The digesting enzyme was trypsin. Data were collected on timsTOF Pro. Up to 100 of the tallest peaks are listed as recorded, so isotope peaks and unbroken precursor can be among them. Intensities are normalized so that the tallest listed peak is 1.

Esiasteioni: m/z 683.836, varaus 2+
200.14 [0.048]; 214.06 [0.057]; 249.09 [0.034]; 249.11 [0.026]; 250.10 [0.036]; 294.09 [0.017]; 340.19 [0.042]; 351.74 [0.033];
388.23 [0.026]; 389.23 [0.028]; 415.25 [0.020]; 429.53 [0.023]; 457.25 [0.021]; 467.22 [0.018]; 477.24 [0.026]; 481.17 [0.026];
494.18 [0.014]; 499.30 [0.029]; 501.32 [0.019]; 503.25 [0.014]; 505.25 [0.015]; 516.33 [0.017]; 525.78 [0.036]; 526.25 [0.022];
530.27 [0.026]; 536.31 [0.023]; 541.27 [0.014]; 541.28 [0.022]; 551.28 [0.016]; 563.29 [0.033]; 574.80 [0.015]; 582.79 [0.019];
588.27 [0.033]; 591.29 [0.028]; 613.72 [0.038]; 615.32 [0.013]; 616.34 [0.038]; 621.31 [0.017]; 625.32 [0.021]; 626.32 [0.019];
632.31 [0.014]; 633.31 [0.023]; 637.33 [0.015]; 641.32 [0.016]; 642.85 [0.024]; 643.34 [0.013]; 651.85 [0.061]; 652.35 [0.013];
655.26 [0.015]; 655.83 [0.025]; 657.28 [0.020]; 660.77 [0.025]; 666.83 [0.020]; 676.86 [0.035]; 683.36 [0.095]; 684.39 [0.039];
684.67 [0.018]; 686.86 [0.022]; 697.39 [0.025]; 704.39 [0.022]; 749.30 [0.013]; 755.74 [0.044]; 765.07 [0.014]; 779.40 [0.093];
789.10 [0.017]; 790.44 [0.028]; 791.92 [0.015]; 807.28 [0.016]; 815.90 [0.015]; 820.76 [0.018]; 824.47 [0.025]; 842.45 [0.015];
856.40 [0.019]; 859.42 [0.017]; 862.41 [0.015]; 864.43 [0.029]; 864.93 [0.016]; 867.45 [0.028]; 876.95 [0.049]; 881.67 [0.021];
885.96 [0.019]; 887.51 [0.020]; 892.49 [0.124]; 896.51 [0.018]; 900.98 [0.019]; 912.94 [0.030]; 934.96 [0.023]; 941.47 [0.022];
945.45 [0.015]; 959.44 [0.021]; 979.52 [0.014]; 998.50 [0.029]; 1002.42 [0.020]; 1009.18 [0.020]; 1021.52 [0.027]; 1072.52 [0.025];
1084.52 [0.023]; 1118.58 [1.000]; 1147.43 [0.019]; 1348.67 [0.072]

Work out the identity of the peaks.
249.09: b2
340.19: PEL internal
388.23: y3
501.32: y4
503.25: PELY internal
551.28: y9-NH3²⁺
588.27: b5
616.34: y5
633.31: y10²⁺
779.40: y6
892.49: y7
1021.52: y8
1118.58: y9

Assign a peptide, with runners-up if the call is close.
1) TM[+15.9949]PELYDLVNR (99%)